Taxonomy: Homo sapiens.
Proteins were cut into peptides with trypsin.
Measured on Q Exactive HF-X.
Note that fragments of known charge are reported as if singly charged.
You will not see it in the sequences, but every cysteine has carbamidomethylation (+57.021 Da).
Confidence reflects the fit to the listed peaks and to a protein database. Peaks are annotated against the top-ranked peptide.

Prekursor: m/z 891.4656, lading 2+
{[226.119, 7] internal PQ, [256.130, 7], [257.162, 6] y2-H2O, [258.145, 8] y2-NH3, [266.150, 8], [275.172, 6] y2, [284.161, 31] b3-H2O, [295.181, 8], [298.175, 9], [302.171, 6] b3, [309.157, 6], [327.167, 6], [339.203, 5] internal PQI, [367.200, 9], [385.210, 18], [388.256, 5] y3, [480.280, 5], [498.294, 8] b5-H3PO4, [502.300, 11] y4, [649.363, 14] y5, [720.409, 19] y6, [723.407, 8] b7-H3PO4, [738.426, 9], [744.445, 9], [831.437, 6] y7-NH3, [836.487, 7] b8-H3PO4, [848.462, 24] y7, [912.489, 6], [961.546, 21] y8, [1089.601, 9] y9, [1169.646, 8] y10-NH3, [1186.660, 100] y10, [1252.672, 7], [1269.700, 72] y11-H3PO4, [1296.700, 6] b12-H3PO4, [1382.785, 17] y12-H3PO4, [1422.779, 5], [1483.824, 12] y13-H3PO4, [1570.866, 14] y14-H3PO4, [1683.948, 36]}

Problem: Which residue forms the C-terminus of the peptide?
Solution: Lysine (K)

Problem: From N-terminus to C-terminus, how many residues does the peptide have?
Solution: Residues: 15.

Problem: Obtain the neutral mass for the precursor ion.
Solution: From (m/z − 1.00728) × 2 we get 1780.917 Da.

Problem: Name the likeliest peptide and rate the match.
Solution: ISTIT(ph)PQIQAFNLQK
P(correct): 0.99
Alternative assignments: none

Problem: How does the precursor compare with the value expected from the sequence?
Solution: The error is +2.4 ppm, given a calculated m/z of 891.4635.

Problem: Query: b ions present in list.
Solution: b3.